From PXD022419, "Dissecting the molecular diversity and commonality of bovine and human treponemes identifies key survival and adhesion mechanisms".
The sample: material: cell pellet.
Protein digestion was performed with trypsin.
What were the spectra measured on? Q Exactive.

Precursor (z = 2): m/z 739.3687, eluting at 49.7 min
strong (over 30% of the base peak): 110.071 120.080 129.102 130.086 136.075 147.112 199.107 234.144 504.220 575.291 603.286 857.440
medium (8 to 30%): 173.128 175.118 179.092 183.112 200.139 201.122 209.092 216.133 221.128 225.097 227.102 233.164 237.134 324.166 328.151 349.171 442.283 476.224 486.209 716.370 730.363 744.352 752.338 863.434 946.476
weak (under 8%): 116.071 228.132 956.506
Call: EPASHVIFTFDSK - secure
Molecular formula: C68H100N16O21 | Calculated monoisotopic mass: 1476.7249 Da | Precursor mass error: -1.4 ppm | Explained intensity: 74% | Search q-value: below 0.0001 | From protein: Flagellar Assembly Protein A N-terminal region domain-containing protein (HMPREF9195_01537, A0AA87NLS8) | Residues: 703-715 | Neutral mass: 1476.723 Da | Residues the ladder does not order: E1-P2, A3-H5, F8-F10
Labelled peaks:
- 110.071: imm. H
- 120.080: imm. F
- 129.102: y1-H2O
- 130.086: y1-NH3
- 147.112: y1
- 199.107: a2
- 209.092: b2-H2O
- 216.133: y2-H2O
- 225.097: SH internal
- 227.102: b2
- 234.144: y2
- 237.134: HV internal
- 324.166: SHV internal
- 349.171: y3
- 504.220: b5-H2O
- 603.286: b6-H2O
- 716.370: b7-H2O
- 730.363: p-H2O^2+
- 744.352: y6
- 857.440: y7
- 863.434: b8-H2O
- 956.506: y8